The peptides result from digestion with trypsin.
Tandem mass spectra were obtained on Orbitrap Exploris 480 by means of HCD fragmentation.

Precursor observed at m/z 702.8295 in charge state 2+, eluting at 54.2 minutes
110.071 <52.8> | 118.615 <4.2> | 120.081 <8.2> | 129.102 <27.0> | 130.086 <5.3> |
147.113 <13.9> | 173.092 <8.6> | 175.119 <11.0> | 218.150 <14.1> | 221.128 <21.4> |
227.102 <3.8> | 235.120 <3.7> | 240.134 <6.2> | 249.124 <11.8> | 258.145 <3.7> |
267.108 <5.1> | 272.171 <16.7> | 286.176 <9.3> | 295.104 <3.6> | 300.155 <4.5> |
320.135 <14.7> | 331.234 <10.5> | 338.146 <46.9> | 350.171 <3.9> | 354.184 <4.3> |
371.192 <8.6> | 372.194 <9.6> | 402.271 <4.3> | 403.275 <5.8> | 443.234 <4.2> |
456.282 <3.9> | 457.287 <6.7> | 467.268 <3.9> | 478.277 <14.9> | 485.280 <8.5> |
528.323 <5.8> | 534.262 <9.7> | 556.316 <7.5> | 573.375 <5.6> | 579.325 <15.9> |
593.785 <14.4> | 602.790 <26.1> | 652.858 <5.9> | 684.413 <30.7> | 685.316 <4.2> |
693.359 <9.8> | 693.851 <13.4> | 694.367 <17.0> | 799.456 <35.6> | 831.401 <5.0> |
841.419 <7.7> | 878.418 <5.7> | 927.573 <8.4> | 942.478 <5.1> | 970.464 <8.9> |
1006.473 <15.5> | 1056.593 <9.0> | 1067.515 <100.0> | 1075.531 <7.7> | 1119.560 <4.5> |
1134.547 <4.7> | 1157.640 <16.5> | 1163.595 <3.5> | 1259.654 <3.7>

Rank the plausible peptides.
AEHPETFDGFVR
Estimated confidence: 99%
Could also be: none in contention

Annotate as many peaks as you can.
175.119 y1, 478.277 y4, 841.419 y7, 970.464 y8, 1067.515 y9, 534.262 y9++, 602.790 y10++, 338.146 b3, 593.785 y10-H2O++, 320.135 b3-H2O, 173.092 a2, 227.102 internal PE, 235.120 internal HP, 267.108 internal EH, 110.071 immonium H, 120.081 immonium F
Another precursor seems to contribute: TFTEKPELELAK (2+, m/z 703.38): 147.113 y1, 218.150 y2, 249.124 b2, 331.234 y3, 350.171 b3, 799.456 y7, 1056.593 y9, 1075.531 b9, 1157.640 y10, 1259.654 b11